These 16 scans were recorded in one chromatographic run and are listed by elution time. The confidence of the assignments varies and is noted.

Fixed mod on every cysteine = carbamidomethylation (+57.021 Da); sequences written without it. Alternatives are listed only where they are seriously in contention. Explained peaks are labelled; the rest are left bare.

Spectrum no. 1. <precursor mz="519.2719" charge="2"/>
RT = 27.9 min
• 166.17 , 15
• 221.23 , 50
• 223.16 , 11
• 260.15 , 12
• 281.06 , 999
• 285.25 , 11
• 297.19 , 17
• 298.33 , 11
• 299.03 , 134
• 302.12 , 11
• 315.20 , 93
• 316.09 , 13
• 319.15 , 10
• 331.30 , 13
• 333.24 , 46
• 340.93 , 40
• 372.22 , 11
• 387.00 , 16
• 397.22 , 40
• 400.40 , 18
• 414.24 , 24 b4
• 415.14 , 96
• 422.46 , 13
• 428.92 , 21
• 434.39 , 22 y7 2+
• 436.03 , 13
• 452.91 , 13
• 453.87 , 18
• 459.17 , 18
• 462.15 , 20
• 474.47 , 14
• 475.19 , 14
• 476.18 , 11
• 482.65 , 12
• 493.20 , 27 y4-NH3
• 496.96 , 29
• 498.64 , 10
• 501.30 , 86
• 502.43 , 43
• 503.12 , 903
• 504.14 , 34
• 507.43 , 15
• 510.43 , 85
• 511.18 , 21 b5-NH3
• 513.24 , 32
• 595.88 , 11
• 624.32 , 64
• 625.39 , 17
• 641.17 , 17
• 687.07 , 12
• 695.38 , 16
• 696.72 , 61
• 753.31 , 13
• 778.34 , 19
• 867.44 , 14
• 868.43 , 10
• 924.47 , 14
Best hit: LGNENLHQL
Est. probability: 90%
Precursor error: -0.9 ppm; Precursor neutral mass: 1036.529 Da

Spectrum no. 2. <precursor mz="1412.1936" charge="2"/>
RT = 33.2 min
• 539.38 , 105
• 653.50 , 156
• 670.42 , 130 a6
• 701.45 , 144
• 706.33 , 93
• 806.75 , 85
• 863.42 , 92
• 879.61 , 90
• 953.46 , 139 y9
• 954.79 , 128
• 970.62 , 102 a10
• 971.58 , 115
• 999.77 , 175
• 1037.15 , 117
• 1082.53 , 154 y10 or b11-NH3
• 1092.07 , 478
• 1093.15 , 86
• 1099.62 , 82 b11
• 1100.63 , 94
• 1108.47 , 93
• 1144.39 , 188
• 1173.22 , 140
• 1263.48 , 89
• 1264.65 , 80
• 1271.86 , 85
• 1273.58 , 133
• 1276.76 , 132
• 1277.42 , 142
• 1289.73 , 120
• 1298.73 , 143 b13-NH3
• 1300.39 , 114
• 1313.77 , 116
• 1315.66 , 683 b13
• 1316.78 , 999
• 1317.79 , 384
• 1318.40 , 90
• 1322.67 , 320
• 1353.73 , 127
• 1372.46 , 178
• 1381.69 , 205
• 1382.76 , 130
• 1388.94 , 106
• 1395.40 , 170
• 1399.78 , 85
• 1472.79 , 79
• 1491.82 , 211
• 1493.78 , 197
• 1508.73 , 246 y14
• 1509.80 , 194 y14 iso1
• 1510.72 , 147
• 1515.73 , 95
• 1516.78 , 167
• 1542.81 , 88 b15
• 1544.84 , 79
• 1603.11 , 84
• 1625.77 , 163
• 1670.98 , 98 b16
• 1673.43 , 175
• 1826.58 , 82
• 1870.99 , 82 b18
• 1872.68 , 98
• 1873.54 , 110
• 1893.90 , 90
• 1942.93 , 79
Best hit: REGKQVGSGVTTDQVQAEAKESGPTTY
Est. probability: 90%
Precursor error: +1.6 ppm; Precursor neutral mass: 2822.373 Da

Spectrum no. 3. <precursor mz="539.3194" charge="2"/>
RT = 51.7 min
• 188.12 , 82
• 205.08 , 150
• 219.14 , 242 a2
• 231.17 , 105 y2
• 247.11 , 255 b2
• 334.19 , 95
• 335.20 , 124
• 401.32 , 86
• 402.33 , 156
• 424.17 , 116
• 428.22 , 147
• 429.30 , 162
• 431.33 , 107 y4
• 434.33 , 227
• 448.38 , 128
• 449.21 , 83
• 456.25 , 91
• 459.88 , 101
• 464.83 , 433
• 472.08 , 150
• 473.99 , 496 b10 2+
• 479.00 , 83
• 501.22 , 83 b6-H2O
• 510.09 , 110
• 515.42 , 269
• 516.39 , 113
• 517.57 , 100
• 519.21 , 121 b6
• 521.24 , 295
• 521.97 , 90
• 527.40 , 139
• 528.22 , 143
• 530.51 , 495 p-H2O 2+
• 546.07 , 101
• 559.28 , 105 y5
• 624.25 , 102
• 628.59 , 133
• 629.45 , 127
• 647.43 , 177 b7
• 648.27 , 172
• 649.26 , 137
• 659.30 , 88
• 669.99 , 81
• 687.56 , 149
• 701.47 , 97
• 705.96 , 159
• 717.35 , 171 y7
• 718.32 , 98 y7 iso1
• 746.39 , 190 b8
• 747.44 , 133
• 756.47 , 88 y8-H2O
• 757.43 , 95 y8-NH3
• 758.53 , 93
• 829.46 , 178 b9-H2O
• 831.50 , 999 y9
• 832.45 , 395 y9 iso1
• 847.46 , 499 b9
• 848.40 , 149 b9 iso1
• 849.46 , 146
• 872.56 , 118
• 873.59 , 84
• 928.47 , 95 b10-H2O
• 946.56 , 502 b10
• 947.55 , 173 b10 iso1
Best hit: VFGGGTKVTVL
Est. probability: 99%
Precursor error: +1.2 ppm; Precursor neutral mass: 1076.624 Da

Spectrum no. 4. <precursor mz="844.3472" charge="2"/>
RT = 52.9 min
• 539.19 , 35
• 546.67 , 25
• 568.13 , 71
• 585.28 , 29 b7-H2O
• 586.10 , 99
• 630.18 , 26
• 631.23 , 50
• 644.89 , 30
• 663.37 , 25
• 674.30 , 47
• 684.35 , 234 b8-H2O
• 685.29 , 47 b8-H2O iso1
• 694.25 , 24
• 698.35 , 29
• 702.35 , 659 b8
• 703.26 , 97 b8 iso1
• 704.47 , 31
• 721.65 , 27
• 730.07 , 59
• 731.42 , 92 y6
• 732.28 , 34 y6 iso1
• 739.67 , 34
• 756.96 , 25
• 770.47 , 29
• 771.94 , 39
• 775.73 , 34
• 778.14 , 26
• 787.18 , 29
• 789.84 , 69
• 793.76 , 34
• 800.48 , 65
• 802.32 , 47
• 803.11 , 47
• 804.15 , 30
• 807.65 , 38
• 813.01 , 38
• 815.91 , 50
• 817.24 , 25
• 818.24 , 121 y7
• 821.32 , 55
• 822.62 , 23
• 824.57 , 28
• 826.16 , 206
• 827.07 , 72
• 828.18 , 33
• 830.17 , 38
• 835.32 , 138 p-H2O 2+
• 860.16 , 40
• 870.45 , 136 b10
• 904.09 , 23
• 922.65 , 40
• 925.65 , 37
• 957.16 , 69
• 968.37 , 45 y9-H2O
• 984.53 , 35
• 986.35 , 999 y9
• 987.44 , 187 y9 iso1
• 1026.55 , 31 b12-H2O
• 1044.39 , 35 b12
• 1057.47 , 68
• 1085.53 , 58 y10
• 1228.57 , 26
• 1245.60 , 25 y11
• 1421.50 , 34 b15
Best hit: VASGGACVPASSCGCTF
Est. probability: 90%
Precursor error: -0.1 ppm; Precursor neutral mass: 1686.680 Da

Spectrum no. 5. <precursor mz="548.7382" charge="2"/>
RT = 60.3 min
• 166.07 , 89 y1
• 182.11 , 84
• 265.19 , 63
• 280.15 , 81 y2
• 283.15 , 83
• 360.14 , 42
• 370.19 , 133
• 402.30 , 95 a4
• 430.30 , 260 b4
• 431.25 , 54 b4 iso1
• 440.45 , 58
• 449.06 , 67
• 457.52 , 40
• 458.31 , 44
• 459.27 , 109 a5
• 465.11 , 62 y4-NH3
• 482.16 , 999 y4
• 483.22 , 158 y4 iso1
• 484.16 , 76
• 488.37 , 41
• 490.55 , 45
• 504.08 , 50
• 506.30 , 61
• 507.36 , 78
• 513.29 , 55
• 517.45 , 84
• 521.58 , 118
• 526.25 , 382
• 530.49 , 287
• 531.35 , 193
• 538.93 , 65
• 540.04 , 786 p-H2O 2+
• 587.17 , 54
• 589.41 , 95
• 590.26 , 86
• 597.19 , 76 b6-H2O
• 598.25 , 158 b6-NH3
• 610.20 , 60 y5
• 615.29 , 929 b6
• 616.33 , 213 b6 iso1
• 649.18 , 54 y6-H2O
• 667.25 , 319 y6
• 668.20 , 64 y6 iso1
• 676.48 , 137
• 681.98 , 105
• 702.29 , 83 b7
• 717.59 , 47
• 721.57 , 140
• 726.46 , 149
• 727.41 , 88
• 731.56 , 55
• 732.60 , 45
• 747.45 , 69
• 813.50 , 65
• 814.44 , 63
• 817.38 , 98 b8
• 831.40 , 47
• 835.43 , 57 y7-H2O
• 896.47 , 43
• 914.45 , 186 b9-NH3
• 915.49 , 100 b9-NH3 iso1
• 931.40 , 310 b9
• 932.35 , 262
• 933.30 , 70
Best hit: VSGWGQSDNF
Est. probability: 99%
Precursor error: -0.3 ppm; Precursor neutral mass: 1095.462 Da

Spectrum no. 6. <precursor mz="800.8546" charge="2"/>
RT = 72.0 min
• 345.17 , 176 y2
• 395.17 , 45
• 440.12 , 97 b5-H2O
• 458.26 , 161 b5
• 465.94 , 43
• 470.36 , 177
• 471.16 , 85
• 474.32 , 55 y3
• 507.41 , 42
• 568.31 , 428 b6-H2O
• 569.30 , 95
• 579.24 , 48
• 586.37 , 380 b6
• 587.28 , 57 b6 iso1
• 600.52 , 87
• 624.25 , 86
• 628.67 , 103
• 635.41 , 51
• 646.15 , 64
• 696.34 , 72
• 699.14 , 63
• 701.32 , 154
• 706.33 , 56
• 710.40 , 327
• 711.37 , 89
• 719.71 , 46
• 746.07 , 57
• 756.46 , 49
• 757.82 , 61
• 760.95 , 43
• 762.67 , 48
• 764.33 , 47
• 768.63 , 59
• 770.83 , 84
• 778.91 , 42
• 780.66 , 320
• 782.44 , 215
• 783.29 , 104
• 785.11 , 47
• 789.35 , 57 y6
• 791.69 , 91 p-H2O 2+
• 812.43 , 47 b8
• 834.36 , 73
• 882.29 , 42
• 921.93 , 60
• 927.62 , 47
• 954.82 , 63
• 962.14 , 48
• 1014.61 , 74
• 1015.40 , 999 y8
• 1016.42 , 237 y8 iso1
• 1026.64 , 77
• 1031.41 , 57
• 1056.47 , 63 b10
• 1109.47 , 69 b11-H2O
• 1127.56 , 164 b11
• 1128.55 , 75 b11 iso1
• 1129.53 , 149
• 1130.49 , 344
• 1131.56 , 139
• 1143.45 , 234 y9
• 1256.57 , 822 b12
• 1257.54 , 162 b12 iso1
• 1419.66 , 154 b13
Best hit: TLSGVQPEDEAEYY
Est. probability: 99%
Precursor error: +0.4 ppm; Precursor neutral mass: 1599.695 Da

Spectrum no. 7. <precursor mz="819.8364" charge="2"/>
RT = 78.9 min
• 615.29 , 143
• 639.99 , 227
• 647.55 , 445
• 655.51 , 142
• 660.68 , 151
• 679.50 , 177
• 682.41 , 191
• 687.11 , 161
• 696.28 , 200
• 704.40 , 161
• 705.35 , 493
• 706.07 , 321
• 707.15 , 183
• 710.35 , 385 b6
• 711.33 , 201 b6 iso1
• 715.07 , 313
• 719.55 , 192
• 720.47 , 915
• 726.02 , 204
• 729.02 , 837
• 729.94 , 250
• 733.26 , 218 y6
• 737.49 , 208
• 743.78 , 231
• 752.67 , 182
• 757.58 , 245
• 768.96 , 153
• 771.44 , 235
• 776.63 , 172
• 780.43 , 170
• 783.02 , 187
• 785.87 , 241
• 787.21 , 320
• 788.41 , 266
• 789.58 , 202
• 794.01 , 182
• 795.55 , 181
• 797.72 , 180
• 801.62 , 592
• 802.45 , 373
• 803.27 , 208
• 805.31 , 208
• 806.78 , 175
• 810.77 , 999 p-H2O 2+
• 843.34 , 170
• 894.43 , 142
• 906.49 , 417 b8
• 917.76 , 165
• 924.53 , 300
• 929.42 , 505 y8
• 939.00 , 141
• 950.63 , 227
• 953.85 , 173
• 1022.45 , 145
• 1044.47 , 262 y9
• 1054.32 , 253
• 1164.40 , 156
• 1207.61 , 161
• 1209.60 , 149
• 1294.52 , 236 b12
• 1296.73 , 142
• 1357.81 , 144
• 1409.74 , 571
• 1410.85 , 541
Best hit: TMTNM[Oxidation]DPVDTATYY
Est. probability: 60%
Other contenders: TM[Oxidation]TNMDPVDTATYY, probability 30%
Precursor neutral mass: 1637.658 Da

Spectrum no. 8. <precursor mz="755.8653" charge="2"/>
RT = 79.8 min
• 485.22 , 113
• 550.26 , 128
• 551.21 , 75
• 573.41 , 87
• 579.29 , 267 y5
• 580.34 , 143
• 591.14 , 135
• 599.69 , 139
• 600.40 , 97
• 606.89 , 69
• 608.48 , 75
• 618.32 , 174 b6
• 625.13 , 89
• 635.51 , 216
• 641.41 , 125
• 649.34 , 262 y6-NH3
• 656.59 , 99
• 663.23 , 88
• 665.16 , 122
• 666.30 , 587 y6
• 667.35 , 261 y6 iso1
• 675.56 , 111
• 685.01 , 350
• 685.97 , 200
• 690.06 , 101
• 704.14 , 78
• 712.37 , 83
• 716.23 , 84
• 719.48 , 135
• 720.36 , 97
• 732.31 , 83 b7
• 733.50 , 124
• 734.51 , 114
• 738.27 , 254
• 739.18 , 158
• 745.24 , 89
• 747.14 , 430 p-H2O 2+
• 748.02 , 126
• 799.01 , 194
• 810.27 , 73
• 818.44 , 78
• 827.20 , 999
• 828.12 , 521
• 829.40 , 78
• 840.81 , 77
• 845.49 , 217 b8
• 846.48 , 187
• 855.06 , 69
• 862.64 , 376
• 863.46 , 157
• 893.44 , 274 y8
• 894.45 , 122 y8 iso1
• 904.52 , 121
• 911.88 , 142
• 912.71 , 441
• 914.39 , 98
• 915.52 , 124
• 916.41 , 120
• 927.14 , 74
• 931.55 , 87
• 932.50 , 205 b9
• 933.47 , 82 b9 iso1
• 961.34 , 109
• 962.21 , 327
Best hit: DFANGINISPDGKY
Est. probability: 90%
Precursor error: +4.0 ppm; Precursor neutral mass: 1509.716 Da

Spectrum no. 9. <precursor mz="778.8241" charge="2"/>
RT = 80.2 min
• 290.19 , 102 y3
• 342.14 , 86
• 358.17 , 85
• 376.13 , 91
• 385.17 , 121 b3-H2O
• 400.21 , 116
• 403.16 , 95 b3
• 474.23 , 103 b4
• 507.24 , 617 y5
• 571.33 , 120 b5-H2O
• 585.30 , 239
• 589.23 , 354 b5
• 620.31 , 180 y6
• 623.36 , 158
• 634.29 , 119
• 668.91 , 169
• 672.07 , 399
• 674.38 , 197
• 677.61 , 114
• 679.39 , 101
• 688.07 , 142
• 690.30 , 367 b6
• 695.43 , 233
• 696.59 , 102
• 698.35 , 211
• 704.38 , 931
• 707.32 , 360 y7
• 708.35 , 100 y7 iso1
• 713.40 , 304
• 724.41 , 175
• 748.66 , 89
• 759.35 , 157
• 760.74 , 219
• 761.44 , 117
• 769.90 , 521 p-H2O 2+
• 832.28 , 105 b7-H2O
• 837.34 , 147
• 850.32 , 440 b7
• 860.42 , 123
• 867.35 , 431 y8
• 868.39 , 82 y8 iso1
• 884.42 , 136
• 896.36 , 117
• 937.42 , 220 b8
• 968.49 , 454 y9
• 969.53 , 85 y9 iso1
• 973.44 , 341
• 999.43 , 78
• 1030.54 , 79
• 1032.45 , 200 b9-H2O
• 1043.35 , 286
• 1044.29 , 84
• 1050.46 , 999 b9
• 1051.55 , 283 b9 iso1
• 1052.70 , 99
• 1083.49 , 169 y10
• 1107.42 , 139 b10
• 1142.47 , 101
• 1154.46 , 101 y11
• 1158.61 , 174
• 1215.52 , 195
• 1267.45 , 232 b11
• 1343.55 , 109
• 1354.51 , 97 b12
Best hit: ELCADTCSLGCSAL
Est. probability: 99%
Precursor error: +1.3 ppm; Precursor neutral mass: 1555.634 Da

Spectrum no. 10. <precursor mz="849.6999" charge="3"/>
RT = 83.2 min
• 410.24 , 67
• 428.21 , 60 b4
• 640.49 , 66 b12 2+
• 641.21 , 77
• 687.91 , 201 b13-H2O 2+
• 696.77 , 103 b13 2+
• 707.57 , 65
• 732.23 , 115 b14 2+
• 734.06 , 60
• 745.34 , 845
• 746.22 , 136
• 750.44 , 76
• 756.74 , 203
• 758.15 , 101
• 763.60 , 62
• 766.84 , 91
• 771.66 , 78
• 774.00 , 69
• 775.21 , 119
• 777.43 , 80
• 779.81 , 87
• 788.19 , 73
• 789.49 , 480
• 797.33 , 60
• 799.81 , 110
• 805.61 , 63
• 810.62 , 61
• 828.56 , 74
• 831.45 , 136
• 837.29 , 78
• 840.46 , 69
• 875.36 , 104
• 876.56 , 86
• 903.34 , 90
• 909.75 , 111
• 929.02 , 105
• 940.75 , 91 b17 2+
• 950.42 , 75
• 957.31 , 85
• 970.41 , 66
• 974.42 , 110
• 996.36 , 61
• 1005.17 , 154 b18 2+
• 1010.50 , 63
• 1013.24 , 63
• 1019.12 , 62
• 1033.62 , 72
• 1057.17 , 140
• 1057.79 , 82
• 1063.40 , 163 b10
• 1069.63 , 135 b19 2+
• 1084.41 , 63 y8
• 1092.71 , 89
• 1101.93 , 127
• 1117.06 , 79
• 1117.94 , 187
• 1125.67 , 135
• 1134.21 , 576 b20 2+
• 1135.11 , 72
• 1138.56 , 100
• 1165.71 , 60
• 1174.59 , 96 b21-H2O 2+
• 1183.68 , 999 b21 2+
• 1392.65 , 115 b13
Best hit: IQSVSCTGTEDTLAQCEQEEVY
Est. probability: 60%
Precursor neutral mass: 2546.078 Da

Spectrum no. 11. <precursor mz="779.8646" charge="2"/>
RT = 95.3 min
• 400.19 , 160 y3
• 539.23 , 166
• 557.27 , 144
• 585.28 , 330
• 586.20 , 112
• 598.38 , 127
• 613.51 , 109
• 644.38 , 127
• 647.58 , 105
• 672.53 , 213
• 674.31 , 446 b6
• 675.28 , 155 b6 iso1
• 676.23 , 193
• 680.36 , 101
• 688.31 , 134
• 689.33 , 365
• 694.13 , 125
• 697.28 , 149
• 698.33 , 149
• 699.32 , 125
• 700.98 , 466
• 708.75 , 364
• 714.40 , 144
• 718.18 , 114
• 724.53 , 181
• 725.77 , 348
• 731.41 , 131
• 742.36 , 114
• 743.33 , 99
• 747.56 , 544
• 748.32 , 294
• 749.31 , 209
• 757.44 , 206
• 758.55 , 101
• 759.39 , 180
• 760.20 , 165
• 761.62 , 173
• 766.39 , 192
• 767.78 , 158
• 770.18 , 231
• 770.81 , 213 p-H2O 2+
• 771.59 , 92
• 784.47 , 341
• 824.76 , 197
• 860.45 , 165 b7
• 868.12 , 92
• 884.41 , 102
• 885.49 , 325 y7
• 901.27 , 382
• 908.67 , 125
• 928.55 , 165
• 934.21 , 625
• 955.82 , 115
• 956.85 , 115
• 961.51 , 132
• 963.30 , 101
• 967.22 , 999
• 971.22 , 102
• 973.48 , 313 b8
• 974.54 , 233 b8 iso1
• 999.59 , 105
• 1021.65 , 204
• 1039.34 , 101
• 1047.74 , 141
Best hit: TIKESDWLGESM[Oxidation]F
Est. probability: 90%
Precursor error: +8.0 ppm; Precursor neutral mass: 1557.715 Da

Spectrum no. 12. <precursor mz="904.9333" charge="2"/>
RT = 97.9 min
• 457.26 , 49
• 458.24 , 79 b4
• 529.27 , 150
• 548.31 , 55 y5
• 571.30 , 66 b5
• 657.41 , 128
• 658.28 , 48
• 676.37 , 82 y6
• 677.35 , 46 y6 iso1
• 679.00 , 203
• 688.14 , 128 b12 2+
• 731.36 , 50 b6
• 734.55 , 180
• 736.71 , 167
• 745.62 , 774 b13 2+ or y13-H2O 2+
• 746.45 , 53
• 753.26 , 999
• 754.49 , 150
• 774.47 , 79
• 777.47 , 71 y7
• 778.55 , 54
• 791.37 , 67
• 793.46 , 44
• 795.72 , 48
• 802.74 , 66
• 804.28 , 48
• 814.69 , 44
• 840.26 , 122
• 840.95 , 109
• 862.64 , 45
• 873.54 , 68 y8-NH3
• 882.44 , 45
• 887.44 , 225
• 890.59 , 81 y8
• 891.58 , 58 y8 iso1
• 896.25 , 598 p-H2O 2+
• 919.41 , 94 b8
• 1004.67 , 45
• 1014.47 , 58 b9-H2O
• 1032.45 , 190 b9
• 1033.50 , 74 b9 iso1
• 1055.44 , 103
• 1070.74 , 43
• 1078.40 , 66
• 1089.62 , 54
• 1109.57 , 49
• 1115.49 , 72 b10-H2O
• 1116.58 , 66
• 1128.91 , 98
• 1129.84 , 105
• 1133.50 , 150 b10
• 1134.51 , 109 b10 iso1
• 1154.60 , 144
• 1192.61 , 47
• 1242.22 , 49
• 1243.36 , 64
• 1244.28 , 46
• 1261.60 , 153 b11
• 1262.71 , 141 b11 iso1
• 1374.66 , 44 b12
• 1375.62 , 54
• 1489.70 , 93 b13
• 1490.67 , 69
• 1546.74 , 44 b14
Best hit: EGDRLCGMLTKLDGPF
Est. probability: 90%
Precursor error: -4.2 ppm; Precursor neutral mass: 1807.852 Da

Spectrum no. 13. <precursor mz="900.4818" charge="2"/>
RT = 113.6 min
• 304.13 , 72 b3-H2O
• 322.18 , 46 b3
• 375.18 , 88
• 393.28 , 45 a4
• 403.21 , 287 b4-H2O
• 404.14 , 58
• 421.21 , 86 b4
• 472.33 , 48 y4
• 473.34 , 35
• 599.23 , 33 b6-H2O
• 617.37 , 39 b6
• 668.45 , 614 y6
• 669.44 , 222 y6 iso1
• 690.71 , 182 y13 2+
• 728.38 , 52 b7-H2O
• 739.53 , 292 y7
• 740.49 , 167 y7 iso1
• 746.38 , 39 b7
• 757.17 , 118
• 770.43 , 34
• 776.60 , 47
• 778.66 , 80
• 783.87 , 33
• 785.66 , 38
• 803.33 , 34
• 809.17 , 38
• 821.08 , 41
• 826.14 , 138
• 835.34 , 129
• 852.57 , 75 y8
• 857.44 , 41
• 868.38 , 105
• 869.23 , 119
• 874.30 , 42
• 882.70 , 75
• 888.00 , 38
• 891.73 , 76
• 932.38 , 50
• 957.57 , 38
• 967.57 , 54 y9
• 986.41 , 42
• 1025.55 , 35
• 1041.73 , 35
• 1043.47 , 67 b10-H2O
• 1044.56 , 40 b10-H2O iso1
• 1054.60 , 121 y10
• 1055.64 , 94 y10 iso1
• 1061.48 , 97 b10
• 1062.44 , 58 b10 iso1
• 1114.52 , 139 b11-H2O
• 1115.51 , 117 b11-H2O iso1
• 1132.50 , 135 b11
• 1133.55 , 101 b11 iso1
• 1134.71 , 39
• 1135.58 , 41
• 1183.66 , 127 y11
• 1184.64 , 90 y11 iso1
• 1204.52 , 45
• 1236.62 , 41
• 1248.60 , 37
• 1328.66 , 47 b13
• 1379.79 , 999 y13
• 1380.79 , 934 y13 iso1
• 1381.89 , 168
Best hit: SM[Oxidation]SVPVESDIAPVARLL
Est. probability: 99%
Precursor error: -0.5 ppm; Precursor neutral mass: 1798.949 Da

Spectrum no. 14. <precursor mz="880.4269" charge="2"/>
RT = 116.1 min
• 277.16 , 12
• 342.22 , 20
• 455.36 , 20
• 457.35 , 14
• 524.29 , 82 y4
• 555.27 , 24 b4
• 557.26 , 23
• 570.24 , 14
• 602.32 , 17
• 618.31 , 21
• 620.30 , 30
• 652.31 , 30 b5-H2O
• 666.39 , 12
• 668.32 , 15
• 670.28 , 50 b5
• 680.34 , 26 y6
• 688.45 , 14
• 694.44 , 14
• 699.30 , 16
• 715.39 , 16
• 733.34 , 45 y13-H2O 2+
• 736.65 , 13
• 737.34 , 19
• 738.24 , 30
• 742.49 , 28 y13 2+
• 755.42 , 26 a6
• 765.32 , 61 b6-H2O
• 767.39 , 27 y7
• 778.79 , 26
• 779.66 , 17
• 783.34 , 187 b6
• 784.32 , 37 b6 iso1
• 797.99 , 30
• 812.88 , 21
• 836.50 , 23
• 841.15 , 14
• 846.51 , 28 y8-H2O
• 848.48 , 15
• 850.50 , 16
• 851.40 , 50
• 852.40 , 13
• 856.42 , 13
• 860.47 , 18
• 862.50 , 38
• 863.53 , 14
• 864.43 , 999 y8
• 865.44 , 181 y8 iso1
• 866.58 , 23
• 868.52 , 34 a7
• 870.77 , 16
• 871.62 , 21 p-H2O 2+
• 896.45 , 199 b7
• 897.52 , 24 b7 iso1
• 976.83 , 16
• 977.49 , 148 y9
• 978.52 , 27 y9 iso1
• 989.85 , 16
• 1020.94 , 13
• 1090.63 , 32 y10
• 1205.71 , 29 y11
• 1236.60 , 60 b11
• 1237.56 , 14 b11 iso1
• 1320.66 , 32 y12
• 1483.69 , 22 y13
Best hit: IYYDDLLPSGVSDRF
Est. probability: 90%
Precursor error: -4.1 ppm; Precursor neutral mass: 1758.839 Da

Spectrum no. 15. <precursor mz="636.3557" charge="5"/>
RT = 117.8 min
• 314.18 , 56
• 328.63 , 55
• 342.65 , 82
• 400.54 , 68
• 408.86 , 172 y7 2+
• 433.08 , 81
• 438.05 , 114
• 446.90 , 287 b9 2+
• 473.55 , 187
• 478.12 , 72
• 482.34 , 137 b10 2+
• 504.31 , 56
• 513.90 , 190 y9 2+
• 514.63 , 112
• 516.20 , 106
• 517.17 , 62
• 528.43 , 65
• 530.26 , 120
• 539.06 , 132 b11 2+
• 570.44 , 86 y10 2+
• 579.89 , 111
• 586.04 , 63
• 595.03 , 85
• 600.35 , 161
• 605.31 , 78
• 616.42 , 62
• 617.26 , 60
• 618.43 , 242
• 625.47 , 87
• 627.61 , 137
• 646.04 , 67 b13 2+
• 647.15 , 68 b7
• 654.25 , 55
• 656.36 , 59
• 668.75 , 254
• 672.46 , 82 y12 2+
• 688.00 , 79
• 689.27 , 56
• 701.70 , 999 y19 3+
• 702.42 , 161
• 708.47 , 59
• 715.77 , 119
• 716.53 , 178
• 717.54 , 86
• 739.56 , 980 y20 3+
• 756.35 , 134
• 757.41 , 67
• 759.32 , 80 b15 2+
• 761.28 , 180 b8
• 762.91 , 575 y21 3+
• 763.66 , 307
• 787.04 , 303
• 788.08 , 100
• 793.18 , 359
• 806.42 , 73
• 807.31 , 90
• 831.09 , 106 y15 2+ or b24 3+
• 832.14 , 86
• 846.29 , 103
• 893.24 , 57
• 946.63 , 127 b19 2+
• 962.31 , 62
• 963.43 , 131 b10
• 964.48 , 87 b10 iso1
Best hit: TGSRSASNMAIVDVKMVSGFIPLKPTVKML
Est. probability: 90%
Precursor error: +9.3 ppm; Precursor neutral mass: 3176.742 Da

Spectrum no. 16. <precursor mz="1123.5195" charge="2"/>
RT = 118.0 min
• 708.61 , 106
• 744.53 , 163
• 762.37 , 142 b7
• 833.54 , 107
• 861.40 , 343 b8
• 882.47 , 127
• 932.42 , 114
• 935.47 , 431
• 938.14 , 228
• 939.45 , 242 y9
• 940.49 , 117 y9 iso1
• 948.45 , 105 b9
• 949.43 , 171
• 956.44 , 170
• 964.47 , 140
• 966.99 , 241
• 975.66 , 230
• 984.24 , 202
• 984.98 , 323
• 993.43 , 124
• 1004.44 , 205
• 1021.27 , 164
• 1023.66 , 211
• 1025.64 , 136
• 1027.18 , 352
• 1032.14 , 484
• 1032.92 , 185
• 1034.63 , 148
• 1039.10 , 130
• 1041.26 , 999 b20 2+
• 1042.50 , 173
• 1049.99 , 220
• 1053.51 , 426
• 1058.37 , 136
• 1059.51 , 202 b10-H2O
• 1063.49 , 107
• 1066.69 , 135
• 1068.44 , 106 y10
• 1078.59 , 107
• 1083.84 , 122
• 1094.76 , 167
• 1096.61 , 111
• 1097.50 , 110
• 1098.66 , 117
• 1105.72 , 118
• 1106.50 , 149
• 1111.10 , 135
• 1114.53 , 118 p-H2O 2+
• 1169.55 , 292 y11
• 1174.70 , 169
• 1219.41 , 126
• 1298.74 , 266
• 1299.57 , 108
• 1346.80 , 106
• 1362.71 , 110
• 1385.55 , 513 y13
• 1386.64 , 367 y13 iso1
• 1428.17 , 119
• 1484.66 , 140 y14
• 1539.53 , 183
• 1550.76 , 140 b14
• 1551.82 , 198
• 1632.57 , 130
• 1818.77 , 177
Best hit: SPMLGEFVSETESRGSESGIF
Est. probability: 90%
Precursor error: +1.6 ppm; Precursor neutral mass: 2245.024 Da

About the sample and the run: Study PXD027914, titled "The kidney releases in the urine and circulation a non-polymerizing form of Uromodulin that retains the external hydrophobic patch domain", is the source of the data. Sample from Homo sapiens. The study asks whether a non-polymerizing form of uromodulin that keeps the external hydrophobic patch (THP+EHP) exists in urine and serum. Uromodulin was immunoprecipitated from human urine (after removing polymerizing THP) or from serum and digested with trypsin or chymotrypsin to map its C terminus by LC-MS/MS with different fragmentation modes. Sample conditions: method: Orbitrap Fusion Lumos, chymotrypsin digest, CID. Protease for the digest: chymotrypsin. MS2 fragmentation method: CID. Expect fragment mass errors of up to 0.5 m/z.